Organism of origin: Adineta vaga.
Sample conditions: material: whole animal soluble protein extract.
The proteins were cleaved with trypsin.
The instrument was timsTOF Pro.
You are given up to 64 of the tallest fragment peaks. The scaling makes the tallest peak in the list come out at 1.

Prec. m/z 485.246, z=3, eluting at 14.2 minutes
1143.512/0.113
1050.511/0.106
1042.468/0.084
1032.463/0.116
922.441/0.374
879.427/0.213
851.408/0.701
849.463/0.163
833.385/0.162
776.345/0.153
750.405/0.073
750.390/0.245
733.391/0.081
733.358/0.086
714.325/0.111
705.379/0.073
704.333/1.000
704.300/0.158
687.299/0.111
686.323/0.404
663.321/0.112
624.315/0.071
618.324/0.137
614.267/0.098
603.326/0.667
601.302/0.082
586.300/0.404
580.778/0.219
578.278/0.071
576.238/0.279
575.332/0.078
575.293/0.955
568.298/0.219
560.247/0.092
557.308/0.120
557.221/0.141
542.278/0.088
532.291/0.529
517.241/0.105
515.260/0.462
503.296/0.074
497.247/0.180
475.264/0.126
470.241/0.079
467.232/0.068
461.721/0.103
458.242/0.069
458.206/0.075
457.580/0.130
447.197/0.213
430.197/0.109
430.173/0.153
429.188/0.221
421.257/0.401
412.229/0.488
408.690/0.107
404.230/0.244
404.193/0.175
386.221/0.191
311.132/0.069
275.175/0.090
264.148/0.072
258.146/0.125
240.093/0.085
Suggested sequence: KFQQAFEYHQK (prob. 0.99)
Calculated mass: 1452.7150 Da; Intensity explained: 67%; Order taken from the database: F2-Q3, Q10-K11
Matched peaks: 704.333 = y5; 575.293 = y4; 851.408 = y6; 603.326 = b5; 532.291 = b4; 412.229 = y3; 515.260 = b4-NH3; 686.323 = y5-H2O; 586.300 = b5-NH3; 922.441 = y7; 750.390 = b6; 404.230 = b3; 429.188 = int YHQ; 580.778 = y9-H2O²⁺; 879.427 = b7; 386.221 = b3-H2O; 404.193 = int FQQ; 833.385 = y6-H2O; 430.173 = int EYH; 258.146 = y2-NH3; 663.321 = y10²⁺; 687.299 = y5-NH3; 1050.511 = y8; 517.241 = y8-NH3²⁺; 461.721 = y7²⁺; 275.175 = y2; 733.358 = b6-NH3; 575.332 = a5